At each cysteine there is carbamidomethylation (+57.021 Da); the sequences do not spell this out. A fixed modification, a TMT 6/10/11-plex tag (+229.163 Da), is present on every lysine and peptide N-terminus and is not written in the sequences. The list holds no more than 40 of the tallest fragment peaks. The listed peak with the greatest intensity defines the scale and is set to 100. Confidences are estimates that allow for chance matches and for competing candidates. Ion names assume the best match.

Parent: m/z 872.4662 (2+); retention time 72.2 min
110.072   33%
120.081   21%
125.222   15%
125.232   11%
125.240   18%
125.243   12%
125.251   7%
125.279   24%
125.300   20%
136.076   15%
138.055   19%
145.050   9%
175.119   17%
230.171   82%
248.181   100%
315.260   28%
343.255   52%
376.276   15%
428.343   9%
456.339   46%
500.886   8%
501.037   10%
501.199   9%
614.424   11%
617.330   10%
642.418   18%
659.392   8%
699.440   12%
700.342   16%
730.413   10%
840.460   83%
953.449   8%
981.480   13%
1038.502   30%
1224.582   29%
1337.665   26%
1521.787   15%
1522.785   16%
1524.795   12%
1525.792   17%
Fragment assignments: immonium Y = 136.076; y1 = 175.119; tag ion = 230.171; a1 = 315.260; b1 = 343.255; a2 = 428.343; b2 = 456.339; a3 = 614.424; b3 = 642.418; b4 = 699.440; y5 = 700.342; precursor-CH4SO(2+) = 840.460; y8-CH4SO = 981.480; y9-CH4SO = 1038.502; y10-CH4SO = 1224.582; y11-CH4SO = 1337.665
Assignment: LLWGPM[+15.9949]TAYQYR (strong, 90%)
Elemental formula: C79[13C]4H123N18[15N]O20S
Monoisotopic mass: 1742.9017 Da
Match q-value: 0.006
Measured neutral mass: 1742.918 Da

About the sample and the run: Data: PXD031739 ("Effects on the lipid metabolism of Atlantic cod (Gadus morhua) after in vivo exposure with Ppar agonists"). Organism of origin: Gadus morhua. Experimental condition: material: liver. Protein digestion was performed with trypsin. Recorded with HCD fragmentation (instrument: Q Exactive).